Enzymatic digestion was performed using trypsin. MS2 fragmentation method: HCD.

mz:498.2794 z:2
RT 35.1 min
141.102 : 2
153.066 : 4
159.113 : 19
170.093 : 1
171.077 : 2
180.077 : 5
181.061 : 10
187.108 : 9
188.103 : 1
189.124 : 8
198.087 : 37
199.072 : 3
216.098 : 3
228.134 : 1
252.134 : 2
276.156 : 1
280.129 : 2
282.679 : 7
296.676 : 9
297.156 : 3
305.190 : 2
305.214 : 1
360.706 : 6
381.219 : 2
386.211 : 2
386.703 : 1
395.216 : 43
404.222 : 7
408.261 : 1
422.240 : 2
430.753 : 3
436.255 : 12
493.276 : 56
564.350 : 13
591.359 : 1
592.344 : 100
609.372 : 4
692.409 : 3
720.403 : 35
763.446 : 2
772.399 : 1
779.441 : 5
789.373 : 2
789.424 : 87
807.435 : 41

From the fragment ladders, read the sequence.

Precursor record: m/z 498.2794 | charge 2+ | neutral mass 994.544 Da.

b ladder, starting at 1.007 for a proton, read from the N-terminus:
b1 436.255: +435.248 = M with the terminal +304.21
b2 493.276: +57.021 = G
b3 592.344: +99.068 = V
b4 720.403: +128.059 = Q
b5 807.435: +87.032 = S
Remaining mass between the last b ion and MH+ - H2O: 170.11 = a gap that fits A + V, or G + L/I (order open)

Together the steps give (tmtpro)-MGVQS[170.11], with each open stretch written as its mass.

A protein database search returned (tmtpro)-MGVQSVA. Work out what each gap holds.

170.11: VA, 170.106 by calculation
Whole peptide: calculated 994.544 Da, measured 994.544.

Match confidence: 0.95
Fragment assignments: 159.113 internal SV-CO | 187.108 internal SV | 188.103 internal QS-CO | 189.124 y(2)+ | 198.087 internal QS-H2O | 216.098 internal QS | 228.134 internal VQ | 276.156 y(3)+ | 305.214 whole tag | 408.261 a(1)+ | 436.255 b(1)+ | 493.276 b(2)+ | 564.350 a(3)+ | 592.344 b(3)+ | 692.409 a(4)+ | 720.403 b(4)+ | 779.441 a(5)+ | 789.424 b(5)-H2O+ | 807.435 b(5)+